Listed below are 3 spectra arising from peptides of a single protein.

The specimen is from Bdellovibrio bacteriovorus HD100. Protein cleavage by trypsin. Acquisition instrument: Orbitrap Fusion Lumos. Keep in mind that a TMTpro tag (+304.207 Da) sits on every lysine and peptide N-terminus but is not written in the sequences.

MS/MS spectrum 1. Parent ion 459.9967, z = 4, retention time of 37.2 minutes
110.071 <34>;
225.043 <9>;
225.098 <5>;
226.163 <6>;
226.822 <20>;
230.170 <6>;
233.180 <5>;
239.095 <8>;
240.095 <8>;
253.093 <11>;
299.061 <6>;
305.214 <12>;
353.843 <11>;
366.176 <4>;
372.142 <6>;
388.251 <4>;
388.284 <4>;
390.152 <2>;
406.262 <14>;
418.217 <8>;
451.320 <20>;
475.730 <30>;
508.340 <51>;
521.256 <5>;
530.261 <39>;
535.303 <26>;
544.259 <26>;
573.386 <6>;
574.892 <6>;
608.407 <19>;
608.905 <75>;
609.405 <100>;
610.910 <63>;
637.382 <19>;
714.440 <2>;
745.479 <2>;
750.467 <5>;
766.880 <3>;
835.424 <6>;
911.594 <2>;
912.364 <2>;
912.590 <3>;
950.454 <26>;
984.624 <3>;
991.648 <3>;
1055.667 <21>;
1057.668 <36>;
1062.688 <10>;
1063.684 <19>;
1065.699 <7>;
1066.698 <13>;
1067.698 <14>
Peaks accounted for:
451.32	y1+
226.16	y1++
508.34	y2+
637.38	y3+
750.47	y4+
406.26	b1+
535.30	b2+
835.42	b4+
418.22	b4++
950.45	b5+
475.73	b5++
544.26	b6++
366.18	internal DHL
390.15	internal HDH
110.07	immonium H
305.21	whole tag
ID: TEYHDHLEGK
Match probability: 99%

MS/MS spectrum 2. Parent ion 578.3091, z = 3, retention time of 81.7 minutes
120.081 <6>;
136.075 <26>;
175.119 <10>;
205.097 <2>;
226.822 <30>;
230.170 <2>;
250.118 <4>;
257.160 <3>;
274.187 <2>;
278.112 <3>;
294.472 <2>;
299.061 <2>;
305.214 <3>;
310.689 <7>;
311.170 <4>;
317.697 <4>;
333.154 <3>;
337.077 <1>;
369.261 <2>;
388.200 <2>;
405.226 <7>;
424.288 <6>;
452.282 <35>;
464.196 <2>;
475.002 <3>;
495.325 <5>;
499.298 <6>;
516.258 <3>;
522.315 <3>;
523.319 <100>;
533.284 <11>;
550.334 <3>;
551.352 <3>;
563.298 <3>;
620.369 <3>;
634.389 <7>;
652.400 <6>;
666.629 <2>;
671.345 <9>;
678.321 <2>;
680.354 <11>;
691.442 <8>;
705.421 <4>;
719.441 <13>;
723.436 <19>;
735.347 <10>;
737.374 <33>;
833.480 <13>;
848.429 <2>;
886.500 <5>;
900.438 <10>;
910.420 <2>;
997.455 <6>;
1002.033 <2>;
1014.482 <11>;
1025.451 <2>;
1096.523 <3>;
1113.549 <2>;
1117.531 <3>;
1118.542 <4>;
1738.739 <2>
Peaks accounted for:
175.12	y1+
274.19	y2+
405.23	y3+
533.28	y4+
680.35	y5+
737.37	y6+
900.44	y7+
1014.48	y8+
1113.55	y9+
452.28	b1+
523.32	b2+
620.37	b3+
719.44	b4+
833.48	b5+
257.16	y2-NH3+
388.20	y3-NH3+
516.26	y4-NH3+
997.46	y8-NH3+
1096.52	y9-NH3+
424.29	a1+
495.33	a2+
691.44	a4+
205.10	internal GF
250.12	internal NY-CO
278.11	internal NY
311.17	internal PVN
333.15	internal GFQ
464.20	internal GFQM
678.32	internal PVNYGF
120.08	immonium F
136.08	immonium Y
305.21	whole tag
ID: FAPVNYGFQMVR
Match probability: 99%

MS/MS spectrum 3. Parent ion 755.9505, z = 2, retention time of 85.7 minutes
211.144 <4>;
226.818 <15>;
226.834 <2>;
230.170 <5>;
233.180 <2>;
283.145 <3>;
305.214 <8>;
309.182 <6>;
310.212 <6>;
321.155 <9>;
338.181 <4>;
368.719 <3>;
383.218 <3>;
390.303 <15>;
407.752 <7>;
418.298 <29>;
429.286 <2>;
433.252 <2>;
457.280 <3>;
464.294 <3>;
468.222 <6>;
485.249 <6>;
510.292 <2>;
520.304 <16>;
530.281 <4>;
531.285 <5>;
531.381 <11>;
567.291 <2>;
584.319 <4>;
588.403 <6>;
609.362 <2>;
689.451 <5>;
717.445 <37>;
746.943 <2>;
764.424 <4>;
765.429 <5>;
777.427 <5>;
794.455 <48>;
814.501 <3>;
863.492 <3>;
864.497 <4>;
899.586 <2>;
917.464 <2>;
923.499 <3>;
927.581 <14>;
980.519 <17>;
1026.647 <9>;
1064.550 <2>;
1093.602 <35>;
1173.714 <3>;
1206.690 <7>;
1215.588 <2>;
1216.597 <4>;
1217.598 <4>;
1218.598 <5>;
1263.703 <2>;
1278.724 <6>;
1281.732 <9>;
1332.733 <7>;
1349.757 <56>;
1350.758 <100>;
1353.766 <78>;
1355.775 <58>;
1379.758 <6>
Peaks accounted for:
338.18	y2+
485.25	y3+
584.32	y4+
794.46	y6+
923.50	y7+
980.52	y8+
1093.60	y9+
418.30	b1+
531.38	b2+
588.40	b3+
717.45	b4+
814.50	b5+
927.58	b6+
1026.65	b7+
1173.71	b8+
321.16	y2-NH3+
468.22	y3-NH3+
567.29	y4-NH3+
777.43	y6-NH3+
390.30	a1+
689.45	a4+
899.59	a6+
746.94	precursor-H2O++
310.21	internal PIV
457.28	internal PIVF
305.21	whole tag
ID: ILGEPIVFYR
Match probability: 99%
Likely interfering peptide: TNPFVLAPMAGITDHAFR [z=3] - b2+ 520.30, y4+ 530.28, b4+ 764.42, b5+ 863.49, y11+ 1215.59

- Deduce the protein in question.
  Oxidase-related protein (cbaB, Q6MI75).

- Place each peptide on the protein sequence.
  ILGEPIVFYR (29-38), FAPVNYGFQMVR (190-201), TEYHDHLEGK (321-330).

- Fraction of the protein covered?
  Residue count: 32 covered of 346 total (9%).